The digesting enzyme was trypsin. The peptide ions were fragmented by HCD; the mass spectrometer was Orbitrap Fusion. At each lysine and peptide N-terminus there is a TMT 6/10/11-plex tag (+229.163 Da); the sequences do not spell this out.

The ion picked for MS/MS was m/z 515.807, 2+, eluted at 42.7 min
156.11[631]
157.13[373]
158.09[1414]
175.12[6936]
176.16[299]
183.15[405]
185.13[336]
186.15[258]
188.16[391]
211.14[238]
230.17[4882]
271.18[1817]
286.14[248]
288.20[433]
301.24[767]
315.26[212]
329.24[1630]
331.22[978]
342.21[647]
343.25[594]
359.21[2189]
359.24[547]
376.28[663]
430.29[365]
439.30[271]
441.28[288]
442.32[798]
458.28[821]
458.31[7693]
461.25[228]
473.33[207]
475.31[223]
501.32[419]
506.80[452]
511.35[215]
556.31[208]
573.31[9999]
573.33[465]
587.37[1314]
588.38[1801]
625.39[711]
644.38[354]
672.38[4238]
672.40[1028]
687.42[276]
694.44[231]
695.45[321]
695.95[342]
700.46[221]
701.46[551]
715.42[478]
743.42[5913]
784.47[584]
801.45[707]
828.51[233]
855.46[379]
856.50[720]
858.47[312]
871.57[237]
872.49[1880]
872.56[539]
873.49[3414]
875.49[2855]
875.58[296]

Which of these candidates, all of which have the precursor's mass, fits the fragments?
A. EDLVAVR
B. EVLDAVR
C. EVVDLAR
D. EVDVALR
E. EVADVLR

Answer: D (EVDVALR).

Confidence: 99%
Labelled peaks: 157.13 AL-CO internal; 158.09 y1-NH3; 175.12 y1; 185.13 AL internal; 230.17 intact tag; 271.18 y2-NH3; 286.14 DVA internal; 288.20 y2; 331.22 a1; 342.21 y3-NH3; 359.21 b1; 359.24 y3; 430.29 a2; 441.28 y4-NH3; 458.28 b2; 458.31 y4; 506.80 prec-H2O^2+; 556.31 y5-NH3; 573.31 b3; 573.33 y5; 644.38 a4; 672.38 b4; 672.40 y6; 715.42 a5; 743.42 b5; 828.51 a6; 856.50 b6
Further peaks fit a co-eluting peptide: LPANHPLLTGQR [z=3] - 461.25 y4; 511.35 b3; 625.39 b4; 687.42 y6; 784.47 y7